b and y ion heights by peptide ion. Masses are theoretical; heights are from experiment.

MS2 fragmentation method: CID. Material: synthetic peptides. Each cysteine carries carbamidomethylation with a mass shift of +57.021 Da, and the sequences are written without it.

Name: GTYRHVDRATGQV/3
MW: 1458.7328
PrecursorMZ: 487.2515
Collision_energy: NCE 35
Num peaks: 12
308.154 20 b5++
357.688 40 b6++
415.201 20 b7++
423.227 20 y8++
478.241 30 b4
528.770 10 b9++
579.294 30 b10++
607.805 60 b11++
615.300 30 b5
651.339 40 y11++
671.834 999 b12++
746.379 20 y7

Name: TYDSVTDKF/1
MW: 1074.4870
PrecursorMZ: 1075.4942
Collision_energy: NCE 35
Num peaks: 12
380.145 230 b3
409.208 110 y3
467.177 230 b4
510.256 699 y4
566.246 340 b5
609.324 60 y5
667.293 250 b6
696.356 999 y6
782.320 609 b7
811.383 350 y7
910.415 340 b8
974.447 20 y8

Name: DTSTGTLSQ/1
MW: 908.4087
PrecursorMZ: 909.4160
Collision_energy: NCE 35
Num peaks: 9
347.193 52 y3
448.240 69 y4
505.262 121 y5
563.231 155 b6
606.309 431 y6
676.315 999 b7
693.341 362 y7
763.347 896 b8
794.389 52 y8

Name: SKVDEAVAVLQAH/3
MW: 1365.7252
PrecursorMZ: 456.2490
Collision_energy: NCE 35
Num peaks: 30
156.077 130 y1
215.618 30 b4++
216.134 110 b2
227.114 110 y2
234.632 120 y4++
284.166 250 y5++
315.203 70 b3
319.685 490 y6++
355.172 480 y3
365.193 240 b7++
369.219 160 y7++
400.711 709 b8++
404.737 70 y8++
430.230 70 b4
450.245 30 b9++
468.257 999 y4
469.259 240 y9++
506.787 390 b10++
559.272 60 b5
567.325 460 y5
570.817 260 b11++
576.306 60 y11++
606.335 110 b12++
630.309 210 b6
638.362 410 y6
640.354 40 y12++
729.378 420 b7
737.430 20 y7
800.415 360 b8
899.483 130 b9

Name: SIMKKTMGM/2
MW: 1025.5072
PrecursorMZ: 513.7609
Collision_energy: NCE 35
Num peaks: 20
150.058 30 y1
201.123 180 b2
207.080 70 y2
284.135 10 y5++
294.681 30 b5++
332.164 40 b3
338.120 40 y3
348.183 120 y6++
410.725 30 b7++
413.703 999 y7++
439.168 270 y4
460.259 60 b4
470.245 190 y8++
567.263 290 y5
588.354 70 b5
689.401 50 b6
695.358 370 y6
820.442 70 b7
826.398 719 y7
877.463 80 b8

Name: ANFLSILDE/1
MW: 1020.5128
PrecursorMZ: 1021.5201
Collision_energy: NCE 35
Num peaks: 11
333.156 18 b3
376.171 36 y3
446.240 127 b4
489.255 36 y4
533.272 145 b5
576.288 200 y5
646.356 545 b6
689.372 182 y6
759.440 745 b7
836.440 127 y7
874.467 999 b8

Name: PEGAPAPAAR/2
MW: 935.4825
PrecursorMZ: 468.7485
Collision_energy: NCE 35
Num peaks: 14
227.103 130 b2
284.124 100 b3
291.672 20 y6++
327.190 140 y7++
355.161 470 b4
355.701 70 y8++
414.246 50 y4
452.214 20 b5
485.283 20 y5
523.251 20 b6
582.336 999 y6
653.373 30 y7
710.394 360 y8
839.437 40 y9

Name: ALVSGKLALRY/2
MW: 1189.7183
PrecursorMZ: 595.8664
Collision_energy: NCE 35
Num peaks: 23
185.128 120 b2
284.197 80 b3
338.182 90 y2
371.229 60 b4
382.245 40 y6++
410.756 60 y7++
428.250 40 b5
451.266 140 y3
454.272 539 y8++
503.806 999 y9++
505.329 589 b10++
522.303 440 y4
556.345 70 b6
560.348 170 y10++
635.388 619 y5
669.429 160 b7
740.466 60 b8
763.482 160 y6
820.504 380 y7
853.551 50 b9
907.536 669 y8
1006.604 210 y9
1009.652 10 b10

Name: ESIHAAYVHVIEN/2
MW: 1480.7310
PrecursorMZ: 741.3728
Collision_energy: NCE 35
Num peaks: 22
355.695 30 y6++
375.187 70 y3
474.256 50 y4
504.749 270 b9++
538.262 130 b5
554.283 310 b10++
576.793 270 y10++
609.299 60 b6
611.315 619 y5
633.336 50 y11++
675.346 999 b12++
676.852 150 y12++
710.383 450 y6
772.362 30 b7
871.431 110 b8
873.446 100 y7
944.484 210 y8
1008.490 120 b9
1015.521 120 y9
1107.558 160 b10
1152.580 40 y10
1220.642 150 b11

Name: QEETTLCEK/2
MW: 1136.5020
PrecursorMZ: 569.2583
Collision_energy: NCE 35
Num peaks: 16
258.108 120 b2
276.155 110 y2
376.186 20 y6++
387.151 50 b3
436.186 999 y3
440.708 120 y7++
488.199 20 b4
549.270 689 y4
589.246 10 b5
650.318 919 y5
702.330 30 b6
751.365 500 y6
862.361 20 b7
880.408 350 y7
991.404 20 b8
1009.451 20 y8